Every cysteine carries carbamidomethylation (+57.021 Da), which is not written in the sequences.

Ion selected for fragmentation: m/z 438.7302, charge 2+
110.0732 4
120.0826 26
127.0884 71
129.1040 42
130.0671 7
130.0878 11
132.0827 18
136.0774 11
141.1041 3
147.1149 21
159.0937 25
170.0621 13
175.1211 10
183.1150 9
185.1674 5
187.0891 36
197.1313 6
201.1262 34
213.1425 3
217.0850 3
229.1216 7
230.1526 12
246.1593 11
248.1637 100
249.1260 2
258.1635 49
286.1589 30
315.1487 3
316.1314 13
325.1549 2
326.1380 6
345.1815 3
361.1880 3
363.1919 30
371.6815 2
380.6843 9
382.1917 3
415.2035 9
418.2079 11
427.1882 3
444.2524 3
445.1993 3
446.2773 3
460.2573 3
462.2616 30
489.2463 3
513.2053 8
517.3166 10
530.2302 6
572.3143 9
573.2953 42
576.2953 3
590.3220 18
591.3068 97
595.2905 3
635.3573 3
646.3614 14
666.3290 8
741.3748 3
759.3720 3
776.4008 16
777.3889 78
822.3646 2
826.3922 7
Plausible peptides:
1) VWQ(+0.98)VDTK (0.99)
Elemental formula: C40H61N9O13
Precursor error: +7.9 ppm
Intensity explained: 63%
Taxon: Homo sapiens
Matched peaks: 129.1040 (y1-H2O) | 130.0878 (y1-NH3) | 147.1149 (y1) | 159.0937 (Imm-W) | 201.1262 (internal Q(+0.98)V-CO) | 217.0850 (internal DT) | 229.1216 (internal Q(+0.98)V) | 230.1526 (y2-H2O) | 248.1637 (y2) | 258.1635 (a2) | 286.1589 (b2) | 316.1314 (internal WQ(+0.98)) | 345.1815 (y3-H2O) | 363.1919 (y3) | 380.6843 (y6-NH3++) | 415.2035 (b3) | 444.2524 (y4-H2O) | 445.1993 (internal Q(+0.98)VDT) | 462.2616 (y4) | 530.2302 (internal WQ(+0.98)VD) | 573.2953 (y5-H2O) | 591.3068 (y5) | 759.3720 (y6-H2O) | 777.3889 (y6)

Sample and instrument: Source organism: Homo sapiens. Proteolysis: trypsin. Peptide fragmentation: HCD.